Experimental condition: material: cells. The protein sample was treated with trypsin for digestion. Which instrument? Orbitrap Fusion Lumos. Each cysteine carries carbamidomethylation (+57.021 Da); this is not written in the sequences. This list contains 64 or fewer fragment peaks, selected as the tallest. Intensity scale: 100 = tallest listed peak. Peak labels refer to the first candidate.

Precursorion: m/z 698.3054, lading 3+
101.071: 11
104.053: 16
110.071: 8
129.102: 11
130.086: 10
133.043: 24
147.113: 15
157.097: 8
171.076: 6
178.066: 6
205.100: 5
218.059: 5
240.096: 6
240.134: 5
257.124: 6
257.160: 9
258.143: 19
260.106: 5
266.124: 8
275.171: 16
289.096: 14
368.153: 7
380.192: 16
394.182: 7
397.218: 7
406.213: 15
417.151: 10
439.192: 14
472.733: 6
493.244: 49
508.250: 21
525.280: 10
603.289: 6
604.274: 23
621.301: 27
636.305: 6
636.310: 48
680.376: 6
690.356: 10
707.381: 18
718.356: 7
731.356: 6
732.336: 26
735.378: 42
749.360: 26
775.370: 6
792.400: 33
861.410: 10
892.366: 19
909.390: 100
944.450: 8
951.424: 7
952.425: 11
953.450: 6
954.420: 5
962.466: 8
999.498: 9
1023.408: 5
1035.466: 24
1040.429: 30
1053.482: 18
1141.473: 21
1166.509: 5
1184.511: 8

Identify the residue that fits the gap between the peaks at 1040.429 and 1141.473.
The spacing of 101.044 matches threonine (T), whose residue mass is 101.048.

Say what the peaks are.
- 147.113: y1
- 275.171: y2
- 406.213: y3
- 493.244: y4
- 621.301: y5
- 749.360: y6
- 909.390: y7
- 1040.429: y8
- 1141.473: y9
- 380.192: b3
- 508.250: b4
- 636.310: b5
- 735.378: b6
- 792.400: b7
- 952.425: b8
- 1053.482: b9
- 1184.511: b10
- 129.102: y1-H2O
- 130.086: y1-NH3
- 257.160: y2-H2O
- 258.143: y2-NH3
- 603.289: y5-H2O
- 604.274: y5-NH3
- 731.356: y6-H2O
- 732.336: y6-NH3
- 892.366: y7-NH3
- 1023.408: y8-NH3
- 718.356: b6-NH3
- 775.370: b7-NH3
- 1035.466: b9-H2O
- 1166.509: b10-H2O
- 707.381: a6
- 157.097: VG internal
- 218.059: GC internal
- 257.124: QQ internal
- 260.106: MQ internal
- 266.124: HQ internal
- 289.096: CQ internal
- 394.182: HQQ internal
- 417.151: CQQ internal
- 101.071: imm(Q)
- 104.053: imm(M)
- 110.071: imm(H)
- 133.043: imm(C(cam))

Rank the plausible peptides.
LEHQQVGCTMCQQSMQK
Confidence in the match: very strong, 99%

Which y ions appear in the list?
y1, y2, y3, y4, y5, y6, y7, y8 and y9.

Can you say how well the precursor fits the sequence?
The calculated value is m/z 698.3059, and the resulting error is -0.7 ppm.

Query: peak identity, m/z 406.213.
m/z 406.213, ion y3, the last 3 residues (MQK), charge 1+.